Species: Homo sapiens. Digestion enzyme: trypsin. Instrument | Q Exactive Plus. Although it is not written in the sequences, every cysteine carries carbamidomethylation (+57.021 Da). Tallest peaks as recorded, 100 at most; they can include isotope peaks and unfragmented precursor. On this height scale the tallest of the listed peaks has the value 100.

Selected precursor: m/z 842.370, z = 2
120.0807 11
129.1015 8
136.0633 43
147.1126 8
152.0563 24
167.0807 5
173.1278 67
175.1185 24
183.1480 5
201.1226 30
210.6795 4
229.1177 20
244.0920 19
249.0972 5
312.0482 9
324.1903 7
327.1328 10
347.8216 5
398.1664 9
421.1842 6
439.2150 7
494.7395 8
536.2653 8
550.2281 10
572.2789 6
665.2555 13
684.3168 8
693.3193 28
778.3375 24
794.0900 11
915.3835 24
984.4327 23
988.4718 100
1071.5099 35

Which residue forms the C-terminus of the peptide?
Residue: arginine (R).

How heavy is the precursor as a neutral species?
Applying (m/z − 1.00728) × 2 yields 1682.725 Da.

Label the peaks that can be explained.
y_1 +R = 175.1185, y_3 +MD = 421.1842, y_4 +E = 550.2281, y_5 +D = 665.2555, y_6 +L = 778.3375, y_8 +PL = 988.4718, y_8++ = 494.7395, b_2 +SI = 201.1226, y_9-H3PO4 = 1071.5099, y_9-H3PO4++ = 536.2653, y_13-H3PO4++ = 693.3193, a_2 = 173.1278, internal-LD = 229.1177, internal-AGD = 244.0920

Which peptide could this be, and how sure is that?
SIAGDAT[Phospho]PLLDEMDR
Est. probability: 99%

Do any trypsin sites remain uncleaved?
None were missed.

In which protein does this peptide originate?
Transcription elongation factor SPT6 (SUPT6H, Q7KZ85), residues 1712 to 1726.

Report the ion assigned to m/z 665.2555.
That's y_5 at m/z 665.2555, in other words the last 5 residues (DEMDR), charge 1+.